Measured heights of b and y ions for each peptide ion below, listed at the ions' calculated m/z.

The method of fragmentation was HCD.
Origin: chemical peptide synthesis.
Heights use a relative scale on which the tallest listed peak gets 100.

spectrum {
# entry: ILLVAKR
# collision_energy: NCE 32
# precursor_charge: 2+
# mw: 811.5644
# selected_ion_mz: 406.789
Mass Height ion
175.119 30 y1
227.175 30 b2
237.163 3 y4++
293.705 10 y5++
303.214 3 y2
340.259 3 b3
350.247 8 y6++
374.251 23 y3
473.319 45 y4
586.404 100 y5
699.488 32 y6
}

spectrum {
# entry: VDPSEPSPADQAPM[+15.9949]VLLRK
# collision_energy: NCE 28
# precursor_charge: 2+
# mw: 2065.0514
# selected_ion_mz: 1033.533
Mass Height ion
303.214 3 y2
399.187 3 b4
416.298 3 y3
528.230 7 b5
529.382 4 y4
677.879 11 y12++
712.315 2 b7
769.922 41 y14++
872.539 12 y7
926.485 100 y17++
943.576 4 y8
983.999 3 y18++
995.432 2 b10
1071.634 11 y9
1123.490 3 b11
1186.661 4 y10
1354.751 12 y12
1538.836 23 y14
}

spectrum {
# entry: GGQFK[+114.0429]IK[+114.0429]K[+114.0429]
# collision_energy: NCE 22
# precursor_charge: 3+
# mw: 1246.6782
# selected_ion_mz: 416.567
Mass Height ion
115.050 26 b2
243.109 20 b3
252.150 9 y2++
261.156 29 y1
308.692 12 y3++
316.661 10 b5++
373.203 6 b6++
429.761 23 y4++
494.272 10 b7++
503.294 100 y2
567.325 65 y6++
595.836 12 y7++
616.378 19 y3
632.315 27 b5
745.399 11 b6
987.537 2 b7
}

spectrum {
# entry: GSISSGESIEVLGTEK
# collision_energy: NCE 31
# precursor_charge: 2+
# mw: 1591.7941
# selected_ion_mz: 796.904
Mass Height ion
145.061 11 b2
147.113 8 y1
258.145 25 b3
276.155 12 y2
345.177 30 b4
377.203 18 y3
432.209 4 b5
434.225 93 y4
489.230 2 b6
547.309 88 y5
618.273 4 b7
646.377 48 y6
668.336 3 y13++
705.305 2 b8
775.420 72 y7
818.389 2 b9
888.504 37 y8
947.432 2 b10
975.536 84 y9
1046.500 2 b11
1104.578 29 y10
1161.600 88 y11
1248.632 83 y12
1317.653 17 b14
1335.664 100 y13
1448.748 2 y14
}

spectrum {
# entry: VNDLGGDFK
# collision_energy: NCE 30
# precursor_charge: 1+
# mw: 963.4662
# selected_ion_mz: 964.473
Mass Height ion
147.113 17 y1
214.119 18 b2
294.181 86 y2
329.146 100 b3
409.208 31 y3
442.230 22 b4
466.230 47 y4
499.251 8 b5
523.251 100 y5
636.335 96 y6
671.299 49 b7
751.362 43 y7
865.405 29 y8
}